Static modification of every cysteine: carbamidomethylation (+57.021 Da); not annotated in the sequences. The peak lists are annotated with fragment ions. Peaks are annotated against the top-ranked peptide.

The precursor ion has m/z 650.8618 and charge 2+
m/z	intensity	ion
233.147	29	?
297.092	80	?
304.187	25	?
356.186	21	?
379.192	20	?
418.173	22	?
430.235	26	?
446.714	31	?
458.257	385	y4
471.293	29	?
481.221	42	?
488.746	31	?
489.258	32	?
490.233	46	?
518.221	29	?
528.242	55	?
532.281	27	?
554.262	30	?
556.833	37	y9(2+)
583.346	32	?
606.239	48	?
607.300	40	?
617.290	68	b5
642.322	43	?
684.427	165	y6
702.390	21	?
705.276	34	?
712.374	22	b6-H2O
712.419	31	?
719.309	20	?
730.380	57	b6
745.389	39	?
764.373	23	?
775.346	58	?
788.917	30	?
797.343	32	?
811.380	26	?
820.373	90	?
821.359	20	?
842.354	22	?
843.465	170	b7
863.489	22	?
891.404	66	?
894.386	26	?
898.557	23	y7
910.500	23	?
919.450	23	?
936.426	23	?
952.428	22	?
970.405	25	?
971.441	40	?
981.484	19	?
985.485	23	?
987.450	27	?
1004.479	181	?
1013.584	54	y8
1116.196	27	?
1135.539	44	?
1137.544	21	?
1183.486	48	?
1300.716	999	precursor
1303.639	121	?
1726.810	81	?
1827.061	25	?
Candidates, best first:
  MGVDK(+86.04)IIPVDK, 90%
Formula: C58H101N13O18S | Bonds covered: 6 of 10 | Species: Mus musculus | Measured neutral mass: 1299.709 Da | Order not shown by the fragments: M1-G2, P8-K11

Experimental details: The sample was sourced from Mus musculus. Conditions of this sample: material: kidney. Proteins were digested with trypsin. The peptides were measured on timsTOF Pro. Fragment m/z values are singly charged equivalents where a charge could be assigned, and as recorded otherwise.